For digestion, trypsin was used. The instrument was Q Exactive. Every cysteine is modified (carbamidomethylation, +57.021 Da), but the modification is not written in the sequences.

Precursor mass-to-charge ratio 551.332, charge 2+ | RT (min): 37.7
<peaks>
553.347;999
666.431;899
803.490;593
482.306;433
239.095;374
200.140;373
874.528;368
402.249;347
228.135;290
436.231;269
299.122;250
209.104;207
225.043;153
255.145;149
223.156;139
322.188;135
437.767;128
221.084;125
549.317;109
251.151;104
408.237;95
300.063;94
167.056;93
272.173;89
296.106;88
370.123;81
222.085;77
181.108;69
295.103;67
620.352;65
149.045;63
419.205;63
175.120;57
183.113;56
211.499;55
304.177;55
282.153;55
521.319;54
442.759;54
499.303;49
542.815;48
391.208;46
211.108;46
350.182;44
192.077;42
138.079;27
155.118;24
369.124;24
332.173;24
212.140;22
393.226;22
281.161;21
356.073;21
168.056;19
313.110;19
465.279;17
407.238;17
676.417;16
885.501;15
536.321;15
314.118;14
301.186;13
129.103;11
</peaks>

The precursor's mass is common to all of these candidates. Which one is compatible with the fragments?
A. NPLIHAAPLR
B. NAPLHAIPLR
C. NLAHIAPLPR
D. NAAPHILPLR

Option C. Matched b and y ions stand at 1 for A, 1 for B, 13 for C and 1 for D.

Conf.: high
Interpreted peaks: {"y5+": 553.35, "y6+": 666.43, "y7+": 803.49, "y4+": 482.31, "a2+": 200.14, "y8+": 874.53, "y7++": 402.25, "b2+": 228.14, "b4+": 436.23, "int. AH": 209.10, "y2-NH3+": 255.15, "int. HI-CO": 223.16, "int. LAH": 322.19, "y8++": 437.77, "b5+": 549.32, "int. HI": 251.15, "a4+": 408.24, "y2+": 272.17, "int. AH-CO": 181.11, "b6+": 620.35, "b4-NH3+": 419.21, "y1+": 175.12, "a5+": 521.32, "prec-NH3++": 542.82, "b2-NH3+": 211.11, "int. AHIA": 393.23, "b3-H2O+": 281.16, "y4-NH3+": 465.28, "b8-NH3++": 407.24, "y5-NH3+": 536.32}